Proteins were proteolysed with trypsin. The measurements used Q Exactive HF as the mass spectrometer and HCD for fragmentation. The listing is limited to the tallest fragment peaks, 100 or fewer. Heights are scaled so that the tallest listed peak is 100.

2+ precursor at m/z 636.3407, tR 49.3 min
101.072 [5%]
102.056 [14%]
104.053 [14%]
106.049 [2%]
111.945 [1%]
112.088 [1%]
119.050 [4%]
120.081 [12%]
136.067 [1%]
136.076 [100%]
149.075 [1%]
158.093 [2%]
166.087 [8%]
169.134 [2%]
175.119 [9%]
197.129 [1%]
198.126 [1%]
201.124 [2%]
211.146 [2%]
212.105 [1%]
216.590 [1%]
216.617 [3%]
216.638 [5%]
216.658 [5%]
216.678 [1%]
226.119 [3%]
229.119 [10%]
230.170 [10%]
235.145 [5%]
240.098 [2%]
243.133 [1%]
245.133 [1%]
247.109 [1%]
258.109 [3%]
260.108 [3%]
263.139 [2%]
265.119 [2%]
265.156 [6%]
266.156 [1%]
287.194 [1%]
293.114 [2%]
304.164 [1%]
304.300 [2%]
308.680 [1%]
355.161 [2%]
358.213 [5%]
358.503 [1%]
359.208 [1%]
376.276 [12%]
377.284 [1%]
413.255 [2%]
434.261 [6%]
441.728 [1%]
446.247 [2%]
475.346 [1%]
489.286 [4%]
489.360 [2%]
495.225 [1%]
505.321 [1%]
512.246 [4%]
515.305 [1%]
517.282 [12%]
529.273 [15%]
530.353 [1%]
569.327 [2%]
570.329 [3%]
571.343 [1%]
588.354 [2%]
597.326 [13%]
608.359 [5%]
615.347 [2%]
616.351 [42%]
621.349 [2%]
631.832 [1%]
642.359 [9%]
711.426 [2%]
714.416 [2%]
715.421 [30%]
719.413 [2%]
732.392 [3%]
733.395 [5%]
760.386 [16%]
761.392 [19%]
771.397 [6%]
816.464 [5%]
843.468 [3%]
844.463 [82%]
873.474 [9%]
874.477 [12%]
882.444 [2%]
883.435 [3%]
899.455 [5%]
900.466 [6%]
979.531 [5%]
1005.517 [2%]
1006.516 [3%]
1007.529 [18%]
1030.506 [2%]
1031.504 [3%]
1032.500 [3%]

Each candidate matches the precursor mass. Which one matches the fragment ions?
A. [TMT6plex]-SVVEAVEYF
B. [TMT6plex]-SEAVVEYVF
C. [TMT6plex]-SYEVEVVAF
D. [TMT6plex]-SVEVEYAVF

B, i.e. [TMT6plex]-SEAVVEYVF. Count of matched b and y ions: 2 for A, 8 for B, 1 for C and 3 for D.

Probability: 99%
Ions assigned: 102.06: imm(E), 120.08: imm(F), 136.08: imm(Y), 166.09: y1, 201.12: internal VE-CO, 229.12: internal VE, 230.17: tag ion, 235.15: internal YV-CO, 263.14: internal YV, 265.12: internal EY-CO, 265.16: y2, 293.11: internal EY, 446.25: b2, 489.29: a3, 517.28: b3, 588.35: a4, 616.35: b4, 715.42: b5, 816.46: a6, 844.46: b6, 979.53: a7, 1007.53: b7